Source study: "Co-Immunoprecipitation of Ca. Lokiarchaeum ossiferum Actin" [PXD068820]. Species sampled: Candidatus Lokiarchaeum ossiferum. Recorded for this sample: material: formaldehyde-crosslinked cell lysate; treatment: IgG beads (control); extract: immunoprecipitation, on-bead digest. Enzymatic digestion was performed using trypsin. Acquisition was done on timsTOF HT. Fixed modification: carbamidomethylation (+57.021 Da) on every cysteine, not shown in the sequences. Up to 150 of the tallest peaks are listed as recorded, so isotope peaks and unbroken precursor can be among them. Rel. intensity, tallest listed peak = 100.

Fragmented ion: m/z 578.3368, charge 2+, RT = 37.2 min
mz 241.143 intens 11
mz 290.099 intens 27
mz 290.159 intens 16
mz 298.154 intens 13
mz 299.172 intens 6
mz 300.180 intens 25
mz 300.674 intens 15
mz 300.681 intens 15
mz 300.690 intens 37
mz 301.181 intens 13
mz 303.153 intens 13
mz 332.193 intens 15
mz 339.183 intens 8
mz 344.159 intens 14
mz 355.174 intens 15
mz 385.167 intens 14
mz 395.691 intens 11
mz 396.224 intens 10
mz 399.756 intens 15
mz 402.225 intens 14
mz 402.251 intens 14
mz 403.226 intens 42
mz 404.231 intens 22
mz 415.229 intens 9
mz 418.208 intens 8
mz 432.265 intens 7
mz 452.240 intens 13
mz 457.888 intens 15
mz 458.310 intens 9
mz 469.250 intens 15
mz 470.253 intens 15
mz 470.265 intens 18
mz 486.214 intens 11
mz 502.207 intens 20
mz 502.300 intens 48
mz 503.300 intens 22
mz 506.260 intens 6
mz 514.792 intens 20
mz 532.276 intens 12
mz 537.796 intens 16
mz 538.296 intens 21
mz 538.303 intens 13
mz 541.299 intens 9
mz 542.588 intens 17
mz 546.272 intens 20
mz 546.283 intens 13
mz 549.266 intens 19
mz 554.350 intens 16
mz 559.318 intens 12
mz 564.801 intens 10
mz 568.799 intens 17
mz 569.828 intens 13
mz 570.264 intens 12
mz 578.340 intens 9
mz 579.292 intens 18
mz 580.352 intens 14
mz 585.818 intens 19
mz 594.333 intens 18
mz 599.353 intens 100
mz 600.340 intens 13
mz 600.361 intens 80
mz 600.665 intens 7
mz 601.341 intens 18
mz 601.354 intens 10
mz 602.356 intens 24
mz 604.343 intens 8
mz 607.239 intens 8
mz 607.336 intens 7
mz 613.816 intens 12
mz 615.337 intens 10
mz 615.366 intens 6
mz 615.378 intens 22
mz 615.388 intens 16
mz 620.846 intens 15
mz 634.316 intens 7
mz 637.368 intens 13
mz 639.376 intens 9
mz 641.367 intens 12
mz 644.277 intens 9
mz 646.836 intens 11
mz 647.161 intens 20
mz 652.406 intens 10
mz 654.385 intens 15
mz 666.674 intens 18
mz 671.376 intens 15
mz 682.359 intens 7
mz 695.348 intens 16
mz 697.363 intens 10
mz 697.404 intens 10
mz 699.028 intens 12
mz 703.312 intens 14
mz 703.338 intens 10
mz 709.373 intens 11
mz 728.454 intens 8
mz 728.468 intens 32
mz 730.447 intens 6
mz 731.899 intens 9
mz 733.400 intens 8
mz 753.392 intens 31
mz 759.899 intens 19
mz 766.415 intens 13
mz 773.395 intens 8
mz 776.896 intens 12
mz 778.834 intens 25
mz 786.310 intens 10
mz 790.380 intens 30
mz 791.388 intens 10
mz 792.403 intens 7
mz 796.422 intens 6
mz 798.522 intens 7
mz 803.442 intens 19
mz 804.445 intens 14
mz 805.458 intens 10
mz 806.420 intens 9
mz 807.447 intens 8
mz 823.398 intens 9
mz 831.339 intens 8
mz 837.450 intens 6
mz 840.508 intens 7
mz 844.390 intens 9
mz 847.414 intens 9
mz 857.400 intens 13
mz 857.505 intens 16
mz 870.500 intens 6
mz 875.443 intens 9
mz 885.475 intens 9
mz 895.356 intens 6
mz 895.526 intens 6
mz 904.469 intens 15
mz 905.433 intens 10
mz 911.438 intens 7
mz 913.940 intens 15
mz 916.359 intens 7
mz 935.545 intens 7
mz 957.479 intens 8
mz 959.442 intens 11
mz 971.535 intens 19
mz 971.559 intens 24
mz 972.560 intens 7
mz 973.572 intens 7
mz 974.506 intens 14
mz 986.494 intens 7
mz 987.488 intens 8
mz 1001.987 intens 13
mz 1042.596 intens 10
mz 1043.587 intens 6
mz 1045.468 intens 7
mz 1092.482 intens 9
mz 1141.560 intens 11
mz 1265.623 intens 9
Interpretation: IANELLAVQGK - good
Formula: C51H90N14O16
Theoretical neutral mass: 1154.6659 Da
Matched intensity: 12%
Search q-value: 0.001
Measured neutral mass: 1154.659 Da
Fragment matches: b3 at 299.17, y3 at 332.19, y5 at 502.30, y5 isotope at 503.30, b5 at 541.30, precursor-NH3++ at 569.83, precursor++ at 578.34, y6 at 615.38, b6-NH3 at 637.37, b6 at 654.39, y7 at 728.47, y8 at 857.51, y9 at 971.56, y9 isotope at 972.56, y9 2nd isotope at 973.57, y10 at 1042.60